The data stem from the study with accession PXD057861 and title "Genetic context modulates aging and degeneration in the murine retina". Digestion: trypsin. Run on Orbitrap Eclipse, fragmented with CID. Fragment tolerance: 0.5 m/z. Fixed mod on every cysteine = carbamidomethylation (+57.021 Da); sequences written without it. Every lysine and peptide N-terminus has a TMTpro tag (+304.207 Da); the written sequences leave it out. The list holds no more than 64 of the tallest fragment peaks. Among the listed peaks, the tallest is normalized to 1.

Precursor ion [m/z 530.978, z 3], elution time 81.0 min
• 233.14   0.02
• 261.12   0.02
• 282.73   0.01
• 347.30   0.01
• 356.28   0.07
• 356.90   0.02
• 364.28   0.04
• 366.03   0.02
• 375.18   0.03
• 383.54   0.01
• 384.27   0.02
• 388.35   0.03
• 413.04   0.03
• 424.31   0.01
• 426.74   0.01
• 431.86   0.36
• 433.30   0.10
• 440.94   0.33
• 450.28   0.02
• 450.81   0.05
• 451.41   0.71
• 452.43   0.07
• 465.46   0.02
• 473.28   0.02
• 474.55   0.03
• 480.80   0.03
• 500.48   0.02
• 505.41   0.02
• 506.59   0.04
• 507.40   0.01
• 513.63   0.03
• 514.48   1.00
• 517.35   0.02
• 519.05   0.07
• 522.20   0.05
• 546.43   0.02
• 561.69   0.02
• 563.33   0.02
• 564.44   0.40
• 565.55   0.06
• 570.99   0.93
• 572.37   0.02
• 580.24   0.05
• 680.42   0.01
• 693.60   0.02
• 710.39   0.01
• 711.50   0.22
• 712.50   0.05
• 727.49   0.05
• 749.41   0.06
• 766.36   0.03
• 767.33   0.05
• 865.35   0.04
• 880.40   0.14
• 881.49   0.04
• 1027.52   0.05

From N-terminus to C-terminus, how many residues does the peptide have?
It contains 9 residues.

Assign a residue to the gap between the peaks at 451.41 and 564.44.
The spacing of 113.03 matches leucine or isoleucine (L/I), whose residue mass is 113.08.

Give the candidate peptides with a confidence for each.
CAGSSLFLK
Match confidence: 99%

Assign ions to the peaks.
356.28 -> y3 2+; 375.18 -> b5-H2O 2+; 413.04 -> y4 2+; 431.86 -> b6-H2O 2+; 433.30 -> y1-H2O; 440.94 -> b6 2+; 451.41 -> y1; 452.43 -> y1 13C; 505.41 -> b7-H2O 2+; 514.48 -> b7 2+; 564.44 -> y2; 565.55 -> y2 13C; 570.99 -> b8 2+; 711.50 -> y3; 712.50 -> y3 13C; 749.41 -> b5-H2O; 767.33 -> b5; 880.40 -> b6; 881.49 -> b6 13C; 1027.52 -> b7

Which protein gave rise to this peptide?
ATP-binding cassette sub-family A member 9 (Abca9, Q8K449), residues 696 to 704 (not unique: other genes encoding it, 2).